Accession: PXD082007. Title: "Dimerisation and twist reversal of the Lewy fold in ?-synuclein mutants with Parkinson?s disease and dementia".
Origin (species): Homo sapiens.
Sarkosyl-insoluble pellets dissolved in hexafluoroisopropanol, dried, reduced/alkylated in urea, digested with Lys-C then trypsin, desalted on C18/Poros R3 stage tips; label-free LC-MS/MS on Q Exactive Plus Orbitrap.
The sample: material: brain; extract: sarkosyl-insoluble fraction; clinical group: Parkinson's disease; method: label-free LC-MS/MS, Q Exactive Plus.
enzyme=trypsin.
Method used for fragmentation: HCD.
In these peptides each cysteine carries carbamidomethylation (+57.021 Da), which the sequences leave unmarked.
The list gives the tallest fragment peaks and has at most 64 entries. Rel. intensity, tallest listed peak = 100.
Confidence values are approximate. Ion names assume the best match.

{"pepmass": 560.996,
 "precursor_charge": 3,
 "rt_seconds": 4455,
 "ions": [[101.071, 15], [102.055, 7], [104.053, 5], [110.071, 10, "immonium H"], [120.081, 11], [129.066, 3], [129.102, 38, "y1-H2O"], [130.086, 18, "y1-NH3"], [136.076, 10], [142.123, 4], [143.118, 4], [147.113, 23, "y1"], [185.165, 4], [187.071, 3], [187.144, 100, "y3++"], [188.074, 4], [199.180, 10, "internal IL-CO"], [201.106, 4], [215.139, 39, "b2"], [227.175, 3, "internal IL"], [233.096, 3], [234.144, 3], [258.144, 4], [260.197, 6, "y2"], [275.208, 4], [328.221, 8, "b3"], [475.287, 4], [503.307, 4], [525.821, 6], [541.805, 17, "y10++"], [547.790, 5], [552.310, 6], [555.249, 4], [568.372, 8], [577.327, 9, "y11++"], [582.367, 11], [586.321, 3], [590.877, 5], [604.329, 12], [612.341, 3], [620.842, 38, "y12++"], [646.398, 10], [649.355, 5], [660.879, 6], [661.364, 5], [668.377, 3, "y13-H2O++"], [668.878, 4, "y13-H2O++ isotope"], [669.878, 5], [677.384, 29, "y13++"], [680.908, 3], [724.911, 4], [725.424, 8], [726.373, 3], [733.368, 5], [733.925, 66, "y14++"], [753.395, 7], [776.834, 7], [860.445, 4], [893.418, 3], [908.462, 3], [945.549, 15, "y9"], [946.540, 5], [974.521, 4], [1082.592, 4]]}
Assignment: TILISAHGNSSRALLK
Confidence in the match: 99%
Not ruled out: none found
Formula: C73H129N23O22
Matched intensity: 64%
Bonds covered: 9 of 15
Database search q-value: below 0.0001
Source protein: Bisphosphoglycerate mutase (BPGM, P07738)
Protein's organism: Homo sapiens